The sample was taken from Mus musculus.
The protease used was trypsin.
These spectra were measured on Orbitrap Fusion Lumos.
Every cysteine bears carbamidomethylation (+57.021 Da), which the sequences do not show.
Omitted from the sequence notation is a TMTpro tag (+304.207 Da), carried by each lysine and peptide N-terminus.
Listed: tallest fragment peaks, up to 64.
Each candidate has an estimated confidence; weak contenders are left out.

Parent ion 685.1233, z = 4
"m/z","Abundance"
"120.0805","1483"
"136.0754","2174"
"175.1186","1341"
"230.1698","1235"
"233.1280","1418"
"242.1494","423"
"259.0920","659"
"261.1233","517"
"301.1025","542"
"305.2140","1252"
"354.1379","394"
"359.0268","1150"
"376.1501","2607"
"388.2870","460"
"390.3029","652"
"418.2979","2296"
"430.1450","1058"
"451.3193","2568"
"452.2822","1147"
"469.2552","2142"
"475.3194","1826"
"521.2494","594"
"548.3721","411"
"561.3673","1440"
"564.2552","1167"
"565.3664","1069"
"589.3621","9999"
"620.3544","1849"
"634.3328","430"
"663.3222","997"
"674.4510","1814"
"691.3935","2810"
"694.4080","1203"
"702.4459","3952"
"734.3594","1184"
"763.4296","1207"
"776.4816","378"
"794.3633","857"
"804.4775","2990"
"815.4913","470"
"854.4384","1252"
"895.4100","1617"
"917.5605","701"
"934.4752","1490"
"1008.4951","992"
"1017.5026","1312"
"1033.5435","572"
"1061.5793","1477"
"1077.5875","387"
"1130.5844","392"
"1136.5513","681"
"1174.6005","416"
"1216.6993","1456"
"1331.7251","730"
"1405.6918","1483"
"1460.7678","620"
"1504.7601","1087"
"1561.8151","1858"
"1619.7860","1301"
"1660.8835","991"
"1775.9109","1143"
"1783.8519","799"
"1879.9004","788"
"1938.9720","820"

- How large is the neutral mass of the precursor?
  (m/z − 1.00728) × 4 = 2736.464 Da.

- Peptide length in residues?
  It contains 18 residues.

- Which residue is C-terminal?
  Arginine, written R.

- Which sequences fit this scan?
    LGNLPYDVTEDSIKDFFR, 99%

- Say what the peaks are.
  175.1186 (y1 +R); 469.2552 (y3 +FF); 1216.6993 (y7); 1331.7251 (y8 +D); 1460.7678 (y9 +E); 1561.8151 (y10 +T); 1660.8835 (y11 +V); 1775.9109 (y12 +D); 1938.9720 (y13 +Y); 418.2979 (b1 +L); 475.3194 (b2 +G); 589.3621 (b3 +N); 702.4459 (b4 +L); 1077.5875 (b7 +PYD); 390.3029 (a1); 561.3673 (a3); 674.4510 (a4); 233.1280 (PY-CO internal); 261.1233 (PY internal); 376.1501 (PYD internal); 120.0805 (immonium F); 136.0754 (immonium Y); 305.2140 (cleaved tag)

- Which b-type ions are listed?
  b1, b2, b3, b4 and b7.